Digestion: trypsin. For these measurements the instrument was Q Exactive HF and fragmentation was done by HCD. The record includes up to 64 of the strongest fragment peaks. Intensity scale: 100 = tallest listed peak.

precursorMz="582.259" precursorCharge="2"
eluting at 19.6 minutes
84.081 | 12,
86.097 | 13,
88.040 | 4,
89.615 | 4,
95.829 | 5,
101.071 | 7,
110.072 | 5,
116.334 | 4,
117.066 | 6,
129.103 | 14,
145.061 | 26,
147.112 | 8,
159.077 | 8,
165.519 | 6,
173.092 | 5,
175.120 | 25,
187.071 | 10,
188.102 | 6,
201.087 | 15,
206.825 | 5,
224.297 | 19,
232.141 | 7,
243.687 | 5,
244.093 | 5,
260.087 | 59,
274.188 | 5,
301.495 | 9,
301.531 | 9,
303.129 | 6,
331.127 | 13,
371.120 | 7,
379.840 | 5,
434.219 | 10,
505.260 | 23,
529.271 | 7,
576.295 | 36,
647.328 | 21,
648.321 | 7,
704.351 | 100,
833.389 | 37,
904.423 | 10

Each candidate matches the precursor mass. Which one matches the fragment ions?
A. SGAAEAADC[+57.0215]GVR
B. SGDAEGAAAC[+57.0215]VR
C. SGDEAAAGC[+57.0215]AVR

Pick B, SGDAEGAAAC[+57.0215]VR.

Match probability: 99%
Annotated peaks: 88.04 is D immonium, 117.07 is a2, 145.06 is b2, 159.08 is internal DA-28, 173.09 is internal AE-28, 175.12 is y1, 187.07 is internal DA, 201.09 is internal AE, 244.09 is internal GDA, 260.09 is b3, 274.19 is y2, 303.13 is a4, 331.13 is b4, 434.22 is y3, 505.26 is y4, 576.30 is y5, 647.33 is y6, 704.35 is y7, 833.39 is y8, 904.42 is y9